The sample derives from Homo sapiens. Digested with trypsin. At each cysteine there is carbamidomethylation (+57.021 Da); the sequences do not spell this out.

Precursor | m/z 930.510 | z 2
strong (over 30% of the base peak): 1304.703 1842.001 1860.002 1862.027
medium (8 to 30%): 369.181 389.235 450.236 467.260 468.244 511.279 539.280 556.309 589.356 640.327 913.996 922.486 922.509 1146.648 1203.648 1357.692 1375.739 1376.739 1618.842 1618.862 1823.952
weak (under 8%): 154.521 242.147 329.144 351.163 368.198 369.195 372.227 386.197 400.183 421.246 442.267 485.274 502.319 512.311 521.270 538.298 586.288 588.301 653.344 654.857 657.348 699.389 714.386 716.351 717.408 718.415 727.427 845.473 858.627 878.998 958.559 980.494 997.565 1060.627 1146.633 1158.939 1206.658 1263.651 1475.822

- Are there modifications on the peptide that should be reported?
  Nope.

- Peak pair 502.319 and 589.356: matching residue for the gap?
  The interval measures 87.037 and matches serine (S), residue mass 87.032.

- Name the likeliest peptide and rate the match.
  QLGSVATGSTLQQSLELK 99%

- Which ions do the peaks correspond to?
  242.147: b2
368.198: b4-H2O
369.181: b4-NH3
386.197: b4
389.235: y3
467.260: b5-H2O
468.244: b5-NH3
485.274: b5
502.319: y4
538.298: b6-H2O
539.280: b6-NH3
556.309: b6
589.356: y5
640.327: b7-NH3
657.348: b7
714.386: b8
717.408: y6
845.473: y7
958.559: y8
1146.633: y10
1203.648: y11
1304.703: y12
1375.739: y13
1376.739: y13 13C
1618.862: y16
1860.002: p

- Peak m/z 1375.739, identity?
  It is y13 at m/z 1375.739: the last 13 residues (ATGSTLQQSLELK), charge 1+.

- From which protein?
  Gamma-tubulin complex component 2 (TUBGCP2, Q9BSJ2), residues 140 to 157.

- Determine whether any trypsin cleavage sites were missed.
  Count: 0.